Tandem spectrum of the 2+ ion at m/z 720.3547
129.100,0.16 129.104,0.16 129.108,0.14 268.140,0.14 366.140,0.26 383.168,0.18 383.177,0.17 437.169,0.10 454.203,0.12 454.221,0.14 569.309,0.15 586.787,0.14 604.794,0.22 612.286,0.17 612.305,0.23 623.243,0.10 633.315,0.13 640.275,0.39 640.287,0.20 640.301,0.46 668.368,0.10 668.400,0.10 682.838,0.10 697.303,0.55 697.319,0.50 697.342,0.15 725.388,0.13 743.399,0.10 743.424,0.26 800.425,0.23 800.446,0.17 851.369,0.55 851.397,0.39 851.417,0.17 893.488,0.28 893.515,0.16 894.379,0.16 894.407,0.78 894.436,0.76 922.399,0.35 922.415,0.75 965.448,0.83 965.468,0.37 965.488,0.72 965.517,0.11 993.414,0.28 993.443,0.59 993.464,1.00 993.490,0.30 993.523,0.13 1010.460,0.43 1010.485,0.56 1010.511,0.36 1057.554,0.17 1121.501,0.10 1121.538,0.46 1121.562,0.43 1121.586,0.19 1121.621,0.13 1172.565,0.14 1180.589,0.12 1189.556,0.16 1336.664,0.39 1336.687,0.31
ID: (-17.03)-QRDAWGPGAAKSGVG (high, 99%)
Modifications: cyclisation to pyroglutamate on the N-terminus
Matched intensity: 30%
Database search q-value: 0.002
Residues the ladder does not order: Q1-R2, P7-G8, G13-V14
Identified fragments:
b2: 268.140
b3-NH3: 366.140
b3: 383.168
b4: 454.203
y13++: 586.787
b12++: 604.794
a5: 612.286
b5: 640.287
b14++: 682.838
b6: 697.303
y9-H2O: 725.388
y9: 743.399
y10: 800.425
b8: 851.369
b9: 922.415
b10: 993.464
y12: 1057.554
b11: 1121.538
y13: 1172.565

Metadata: Sample species: Homo sapiens. Experimental condition: run type: fraction series; strain: IHW09043; material: HLA-homozygous B lymphoblastoid cells; medium: RPMI with 15% fetal bovine serum and sodium pyruvate; extract: HLA-DQ-bound peptides (SPVL3 antibody affinity eluate); fraction: RP-HPLC fraction 19. The peptides went into the measurement without being digested by a protease. Instrument used: TripleTOF 5600.